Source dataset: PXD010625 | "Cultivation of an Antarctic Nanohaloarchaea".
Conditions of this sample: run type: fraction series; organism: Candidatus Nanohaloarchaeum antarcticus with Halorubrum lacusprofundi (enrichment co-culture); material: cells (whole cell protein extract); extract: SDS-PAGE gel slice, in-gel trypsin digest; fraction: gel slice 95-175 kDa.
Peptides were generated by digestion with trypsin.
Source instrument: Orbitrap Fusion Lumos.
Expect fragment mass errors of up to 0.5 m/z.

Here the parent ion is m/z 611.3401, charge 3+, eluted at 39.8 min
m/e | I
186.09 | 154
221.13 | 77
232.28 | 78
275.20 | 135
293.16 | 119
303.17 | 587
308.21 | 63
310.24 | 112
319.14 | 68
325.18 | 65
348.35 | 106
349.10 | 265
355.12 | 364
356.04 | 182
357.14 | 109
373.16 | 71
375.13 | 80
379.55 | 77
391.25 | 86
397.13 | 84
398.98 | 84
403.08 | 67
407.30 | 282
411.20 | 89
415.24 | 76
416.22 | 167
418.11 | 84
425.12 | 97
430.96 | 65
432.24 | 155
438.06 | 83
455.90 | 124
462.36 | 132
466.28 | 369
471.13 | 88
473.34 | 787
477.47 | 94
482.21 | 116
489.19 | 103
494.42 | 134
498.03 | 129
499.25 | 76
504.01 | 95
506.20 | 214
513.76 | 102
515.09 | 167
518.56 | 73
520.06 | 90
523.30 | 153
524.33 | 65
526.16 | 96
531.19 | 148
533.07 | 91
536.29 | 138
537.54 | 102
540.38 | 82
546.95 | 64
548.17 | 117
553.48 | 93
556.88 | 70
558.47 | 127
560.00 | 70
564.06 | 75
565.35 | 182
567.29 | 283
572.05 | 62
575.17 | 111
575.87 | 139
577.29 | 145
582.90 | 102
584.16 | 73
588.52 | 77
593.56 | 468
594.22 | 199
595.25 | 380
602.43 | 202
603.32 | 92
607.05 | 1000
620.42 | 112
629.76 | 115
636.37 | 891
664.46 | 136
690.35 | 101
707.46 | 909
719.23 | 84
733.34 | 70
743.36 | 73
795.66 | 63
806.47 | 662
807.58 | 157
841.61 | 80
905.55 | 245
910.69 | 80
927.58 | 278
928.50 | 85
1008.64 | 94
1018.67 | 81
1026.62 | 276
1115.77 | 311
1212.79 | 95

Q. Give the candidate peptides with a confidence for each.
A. ANYLASPPLVVAYGLAGR (firm, 99%)

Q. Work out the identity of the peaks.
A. 186.09 is b2, 232.28 is y2, 303.17 is y3, 349.10 is b3, 416.22 is y4, 462.36 is b4, 473.34 is y5, 513.76 is b10++, 558.47 is y11++, 607.05 is y12++, 620.42 is b6, 636.37 is y6, 690.35 is y7-NH3, 707.46 is y7, 806.47 is y8, 807.58 is y8 13C, 905.55 is y9, 927.58 is b9, 928.50 is b9 13C, 1018.67 is y10, 1026.62 is b10, 1115.77 is y11, 1212.79 is y12

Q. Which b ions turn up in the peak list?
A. b2, b3, b4, b6, b9 and b10.

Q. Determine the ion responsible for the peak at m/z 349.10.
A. At m/z 349.10: b3, corresponding to the first 3 residues (ANY), charge 1+.

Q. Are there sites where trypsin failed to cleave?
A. There are none.